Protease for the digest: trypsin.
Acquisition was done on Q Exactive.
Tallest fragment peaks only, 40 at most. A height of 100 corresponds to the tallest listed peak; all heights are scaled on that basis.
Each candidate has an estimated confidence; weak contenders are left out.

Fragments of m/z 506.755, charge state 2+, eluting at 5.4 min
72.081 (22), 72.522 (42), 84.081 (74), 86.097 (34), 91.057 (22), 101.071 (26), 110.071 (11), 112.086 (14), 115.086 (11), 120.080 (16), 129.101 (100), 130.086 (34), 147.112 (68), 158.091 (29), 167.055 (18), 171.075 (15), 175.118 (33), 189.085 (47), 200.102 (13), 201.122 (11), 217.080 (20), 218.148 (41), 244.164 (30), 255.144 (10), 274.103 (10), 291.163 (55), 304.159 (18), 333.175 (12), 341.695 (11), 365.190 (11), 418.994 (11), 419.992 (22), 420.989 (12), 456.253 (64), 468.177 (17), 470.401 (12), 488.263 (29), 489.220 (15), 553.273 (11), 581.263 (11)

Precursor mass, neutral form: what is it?
Neutral mass: 1011.495 Da; formula: (m/z − 1.00728) × 2.

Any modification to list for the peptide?
Modified: yes (deamidation on N8).

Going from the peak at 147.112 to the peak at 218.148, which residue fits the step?
For a gap of 71.036, the match is alanine (A), with residue mass 71.037.

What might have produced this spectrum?
- SEGGHLVN[+0.9840]AK 99%

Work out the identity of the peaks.
147.112 y1, 218.148 y2, 333.175 y3, 341.695 y6++, 217.080 b2, 274.103 b3, 468.177 b5, 581.263 b6, 129.101 y1-H2O, 130.086 y1-NH3, 201.122 y2-NH3, 189.085 a2, 365.190 int(GGHL), 72.081 Imm-V, 84.081 Imm-K-NH3, 86.097 Imm-L/I, 110.071 Imm-H

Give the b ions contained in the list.
b2, b3, b5 and b6.